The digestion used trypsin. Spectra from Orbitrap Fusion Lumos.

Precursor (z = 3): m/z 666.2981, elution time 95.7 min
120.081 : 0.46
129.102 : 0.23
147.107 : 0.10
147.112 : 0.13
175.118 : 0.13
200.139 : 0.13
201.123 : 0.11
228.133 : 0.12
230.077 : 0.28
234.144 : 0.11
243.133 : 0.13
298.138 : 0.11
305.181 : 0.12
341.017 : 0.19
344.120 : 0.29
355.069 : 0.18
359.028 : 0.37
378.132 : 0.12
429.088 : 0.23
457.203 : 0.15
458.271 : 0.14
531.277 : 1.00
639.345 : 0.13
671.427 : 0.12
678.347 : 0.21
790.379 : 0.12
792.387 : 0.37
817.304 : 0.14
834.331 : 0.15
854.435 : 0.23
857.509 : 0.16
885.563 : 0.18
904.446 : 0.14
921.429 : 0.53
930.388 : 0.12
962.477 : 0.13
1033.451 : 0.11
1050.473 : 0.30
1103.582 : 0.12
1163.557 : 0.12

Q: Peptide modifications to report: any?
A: Yes, it bears oxidation on M7.

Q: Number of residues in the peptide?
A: Number of residues: 17.

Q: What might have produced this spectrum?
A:
1. DNNITEM(ox)LEENFPEASK - 99%

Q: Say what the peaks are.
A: 531.277 [y5]; 921.429 [y8]; 120.081 [Imm-F]; 792.387 [y7]; 1050.473 [y9]; 344.120 [b3]; 230.077 [b2]; 129.102 [y1-H2O]; 678.347 [y6]; 457.203 [b4]; 834.331 [b7]; 817.304 [b7-NH3]; 147.112 [y1]; 200.139 [int NI-CO]; 243.133 [int LE]; 305.181 [y3]; 228.133 [int NI]; 1163.557 [y10]; 378.132 [int TEM(ox)]; 930.388 [b8-NH3]; 298.138 [int PEA]; 234.144 [y2]; 1033.451 [y9-NH3]

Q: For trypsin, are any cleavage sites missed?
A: There are none.

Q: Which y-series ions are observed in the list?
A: y1, y2, y3, y5, y6, y7, y8, y9 and y10.